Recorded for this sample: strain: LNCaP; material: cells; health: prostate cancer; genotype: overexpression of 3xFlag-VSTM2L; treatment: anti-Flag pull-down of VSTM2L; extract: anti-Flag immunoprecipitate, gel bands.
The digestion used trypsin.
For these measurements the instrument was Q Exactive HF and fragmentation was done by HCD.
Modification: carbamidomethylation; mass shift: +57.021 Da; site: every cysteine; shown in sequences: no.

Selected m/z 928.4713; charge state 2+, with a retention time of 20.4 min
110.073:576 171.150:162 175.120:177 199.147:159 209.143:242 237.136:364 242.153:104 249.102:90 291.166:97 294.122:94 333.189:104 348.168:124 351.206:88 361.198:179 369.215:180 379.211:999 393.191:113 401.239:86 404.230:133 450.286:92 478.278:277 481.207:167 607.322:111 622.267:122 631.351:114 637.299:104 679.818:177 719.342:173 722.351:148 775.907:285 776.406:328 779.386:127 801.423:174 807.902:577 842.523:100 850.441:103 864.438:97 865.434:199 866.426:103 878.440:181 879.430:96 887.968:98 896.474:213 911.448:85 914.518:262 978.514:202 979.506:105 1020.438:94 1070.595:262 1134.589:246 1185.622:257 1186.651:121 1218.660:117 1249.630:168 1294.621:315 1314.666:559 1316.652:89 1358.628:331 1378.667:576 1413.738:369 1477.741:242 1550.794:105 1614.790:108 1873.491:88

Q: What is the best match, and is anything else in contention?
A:
1) LQHVEDGVLSM(+15.99)QVASAR: 99%

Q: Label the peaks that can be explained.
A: H immonium at 110.07; y1 at 175.12; internal HV-28 at 209.14; internal HV at 237.14; b2 at 242.15; y3 at 333.19; b3-18 at 361.20; b3 at 379.21; y4 at 404.23; a4 at 450.29; b4 at 478.28; internal HVED at 481.21; b5 at 607.32; y6 at 631.35; b6 at 722.35; y15-64^2 at 775.91; y15-64^2 M+1 at 776.41; b7 at 779.39; y8-64 at 801.42; y15^2 at 807.90; a8 at 850.44; y8 at 865.43; b8 at 878.44; p-64^2 at 896.47; y9 at 978.51; y11-64 at 1070.60; y11 at 1134.59; y12-64 at 1185.62; y12 at 1249.63; y13-64 at 1314.67; y13 at 1378.67; y14-64 at 1413.74; y14 at 1477.74; y15-64 at 1550.79; y15 at 1614.79

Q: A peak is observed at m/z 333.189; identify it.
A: The peak at m/z 333.189 comes from y3, that is, the last 3 residues (SAR), charge 1+.